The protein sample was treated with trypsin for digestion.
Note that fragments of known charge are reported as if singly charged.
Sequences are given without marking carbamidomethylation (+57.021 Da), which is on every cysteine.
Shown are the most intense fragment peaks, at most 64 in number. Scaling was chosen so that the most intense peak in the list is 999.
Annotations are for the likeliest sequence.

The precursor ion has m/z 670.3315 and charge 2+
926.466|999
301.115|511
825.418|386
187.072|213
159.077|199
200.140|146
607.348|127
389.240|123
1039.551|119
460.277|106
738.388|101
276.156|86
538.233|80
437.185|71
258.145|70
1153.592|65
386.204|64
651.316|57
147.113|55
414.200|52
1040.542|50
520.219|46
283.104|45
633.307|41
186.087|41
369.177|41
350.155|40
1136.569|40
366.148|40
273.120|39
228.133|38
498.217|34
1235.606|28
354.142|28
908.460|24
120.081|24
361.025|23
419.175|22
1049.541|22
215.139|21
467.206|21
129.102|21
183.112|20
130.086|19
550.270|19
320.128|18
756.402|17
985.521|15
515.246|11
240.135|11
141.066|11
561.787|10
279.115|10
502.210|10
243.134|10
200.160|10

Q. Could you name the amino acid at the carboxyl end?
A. K (lysine).

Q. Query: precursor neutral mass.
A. M = (m/z − 1.00728) × 2 = 1338.648 Da.

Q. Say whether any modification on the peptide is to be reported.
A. The answer is no.

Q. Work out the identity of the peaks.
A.
120.08: immonium F
129.10: y1-H2O
130.09: y1-NH3
147.11: y1
159.08: a2
186.09: internal AN
187.07: b2
200.14: internal NI-CO
215.14: internal IT
228.13: internal NI
243.13: internal IE
258.15: y2-H2O
273.12: a3
276.16: y2
279.12: internal MF
283.10: b3-H2O
301.12: b3
320.13: internal TSM
350.16: internal MFA
366.15: internal SMF
386.20: a4
389.24: y3
414.20: b4
437.19: internal SMFA
460.28: y4
498.22: b5-NH3
515.25: b5
607.35: y5
738.39: y6
825.42: y7
908.46: y8-H2O
926.47: y8
1039.55: y9
1136.57: y10-NH3
1153.59: y10

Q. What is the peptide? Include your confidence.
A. DANITSMFAIEK
Confidence in the match: 99%
Other possibilities: none in contention

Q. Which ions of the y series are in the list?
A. y1, y2, y3, y4, y5, y6, y7, y8, y9 and y10.

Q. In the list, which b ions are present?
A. b2, b3, b4 and b5.